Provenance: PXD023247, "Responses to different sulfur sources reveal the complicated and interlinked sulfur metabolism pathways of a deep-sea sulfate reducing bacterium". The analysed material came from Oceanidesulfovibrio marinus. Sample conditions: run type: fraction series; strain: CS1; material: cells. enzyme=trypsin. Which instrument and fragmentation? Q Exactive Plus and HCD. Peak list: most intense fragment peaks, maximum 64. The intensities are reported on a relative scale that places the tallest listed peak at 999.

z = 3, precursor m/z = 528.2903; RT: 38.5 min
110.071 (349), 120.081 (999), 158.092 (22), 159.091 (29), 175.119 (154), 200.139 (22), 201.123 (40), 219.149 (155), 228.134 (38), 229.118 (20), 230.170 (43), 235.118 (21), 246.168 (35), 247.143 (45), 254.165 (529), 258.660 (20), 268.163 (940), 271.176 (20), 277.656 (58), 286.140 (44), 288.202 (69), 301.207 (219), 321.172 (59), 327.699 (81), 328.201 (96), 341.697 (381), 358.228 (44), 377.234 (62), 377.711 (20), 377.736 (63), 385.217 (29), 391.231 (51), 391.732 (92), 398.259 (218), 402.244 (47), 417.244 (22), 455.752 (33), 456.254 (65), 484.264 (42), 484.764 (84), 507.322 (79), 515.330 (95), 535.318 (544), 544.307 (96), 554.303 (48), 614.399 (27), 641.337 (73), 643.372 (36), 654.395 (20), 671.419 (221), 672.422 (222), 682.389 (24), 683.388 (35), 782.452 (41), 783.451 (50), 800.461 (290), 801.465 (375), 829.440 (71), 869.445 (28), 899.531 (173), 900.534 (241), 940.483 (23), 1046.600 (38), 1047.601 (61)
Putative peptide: [TMT6plex]-QWVADISHELR
Confidence in the match: 90%
Mods: a TMT 6/10/11-plex tag on the N-terminus; Elemental formula: C68[13C]4H112N19[15N]O20; Precursor mass error: +1.5 ppm; Bonds covered: 10 of 10; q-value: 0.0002; Neutral mass: 1581.849 Da; Order not fixed by the main ion series: none
Peak identities:
175.119 → y1
288.202 → y2
417.244 → y3
554.303 → y4
277.656 → y4++
641.337 → y5
321.172 → y5++
377.711 → y6++
869.445 → y7
940.483 → y8
358.228 → b1
544.307 → b2
643.372 → b3
829.440 → b5
158.092 → y1-NH3
271.176 → y2-NH3
110.071 → immonium H
159.091 → immonium W
230.170 → whole tag
Looks chimeric with: [TMT6plex]-APHFVEGVINLR (3+), giving b2 398.259, y3 402.244, y4 515.330, b3 535.318, y5 614.399, y6 671.419, b4 682.389, y7 800.461, y8 899.531, y9 1046.600